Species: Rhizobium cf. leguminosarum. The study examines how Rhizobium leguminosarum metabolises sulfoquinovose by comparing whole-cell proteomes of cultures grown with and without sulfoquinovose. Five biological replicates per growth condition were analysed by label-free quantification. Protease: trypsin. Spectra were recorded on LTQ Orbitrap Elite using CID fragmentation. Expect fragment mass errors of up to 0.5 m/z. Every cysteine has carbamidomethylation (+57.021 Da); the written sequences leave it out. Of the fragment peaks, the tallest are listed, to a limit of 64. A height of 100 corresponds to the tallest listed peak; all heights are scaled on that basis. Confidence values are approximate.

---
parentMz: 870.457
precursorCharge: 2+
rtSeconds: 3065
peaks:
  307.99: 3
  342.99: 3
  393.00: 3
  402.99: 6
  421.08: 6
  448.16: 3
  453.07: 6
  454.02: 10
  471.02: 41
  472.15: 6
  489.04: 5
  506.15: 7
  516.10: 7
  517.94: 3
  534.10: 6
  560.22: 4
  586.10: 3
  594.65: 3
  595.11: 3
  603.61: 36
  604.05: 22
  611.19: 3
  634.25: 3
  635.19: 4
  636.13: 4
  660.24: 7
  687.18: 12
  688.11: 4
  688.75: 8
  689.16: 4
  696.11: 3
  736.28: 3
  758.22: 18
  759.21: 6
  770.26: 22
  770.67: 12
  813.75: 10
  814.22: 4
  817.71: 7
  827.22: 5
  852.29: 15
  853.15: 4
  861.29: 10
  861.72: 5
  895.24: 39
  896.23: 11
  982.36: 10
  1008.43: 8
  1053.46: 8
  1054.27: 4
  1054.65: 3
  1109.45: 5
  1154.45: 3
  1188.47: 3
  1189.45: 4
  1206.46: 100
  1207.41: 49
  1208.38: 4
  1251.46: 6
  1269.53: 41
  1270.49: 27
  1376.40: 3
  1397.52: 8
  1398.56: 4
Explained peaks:
342.99  y3 +PAR
471.02  y4 +Q
586.10  y5 +D
687.18  y6 +T
758.22  y7 +A
895.24  y8 +H
448.16  y8^2+
1008.43  y9 +I
1109.45  y10 +T
1206.46  y11 +P
603.61  y11^2+
660.24  y12^2+ +L
688.75  y13^2+ +G
770.26  y14^2+ +Y
813.75  y15^2+ +S
421.08  b4
534.10  b5 +L
982.36  b9
1053.46  b10 +A
1154.45  b11 +T
1269.53  b12 +D
1397.52  b13 +Q
453.07  y4-18
454.02  y4-17
1188.47  y11-18
1189.45  y11-17
402.99  b4-18
516.10  b5-18
827.22  b8-18
1251.46  b12-18
393.00  a4
506.15  a5
861.29  precursor-18^2+
472.15  y4 M+1
688.11  y6 M+1
759.21  y7 M+1
896.23  y8 M+1
1054.27  b10 M+1
1207.41  y11 M+1
1270.49  b12 M+1
1398.56  b13 M+1
Candidate: LSYGLPTIHATDQPAR
P(correct): 99%
Modifications: none
Molecular formula: C77H122N22O24
Calculated monoisotopic mass: 1738.9002 Da
Matched intensity: 82%
Bond coverage: 13 of 15
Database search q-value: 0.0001
Precursor neutral mass: 1738.899 Da
Order not shown by the fragments: P14-R16